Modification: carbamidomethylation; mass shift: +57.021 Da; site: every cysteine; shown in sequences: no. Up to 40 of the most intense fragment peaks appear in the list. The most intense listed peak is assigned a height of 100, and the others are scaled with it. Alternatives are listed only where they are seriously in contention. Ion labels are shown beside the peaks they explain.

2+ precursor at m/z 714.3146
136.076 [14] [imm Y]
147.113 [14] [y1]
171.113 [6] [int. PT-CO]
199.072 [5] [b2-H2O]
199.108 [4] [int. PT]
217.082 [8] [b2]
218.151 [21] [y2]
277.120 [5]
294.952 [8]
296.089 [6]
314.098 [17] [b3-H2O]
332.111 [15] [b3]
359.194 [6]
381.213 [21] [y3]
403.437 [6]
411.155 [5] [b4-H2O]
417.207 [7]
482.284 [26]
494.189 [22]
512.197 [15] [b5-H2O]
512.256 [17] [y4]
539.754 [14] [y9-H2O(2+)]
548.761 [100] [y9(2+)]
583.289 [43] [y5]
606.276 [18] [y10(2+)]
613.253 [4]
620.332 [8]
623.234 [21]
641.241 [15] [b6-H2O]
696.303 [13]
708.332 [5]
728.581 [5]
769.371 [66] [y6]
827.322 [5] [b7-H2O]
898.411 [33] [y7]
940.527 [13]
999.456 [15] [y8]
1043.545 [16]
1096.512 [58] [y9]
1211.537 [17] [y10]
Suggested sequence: ESDPTEWAMYAK, high
Chemical formula: C63H90N14O22S | Theoretical neutral mass: 1426.6075 Da | Error: +5.0 ppm | Intensity explained: 76% | Stretches of unproven order: E1-S2

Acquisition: Sample source (organism): Homo sapiens. Fragmentation type: HCD.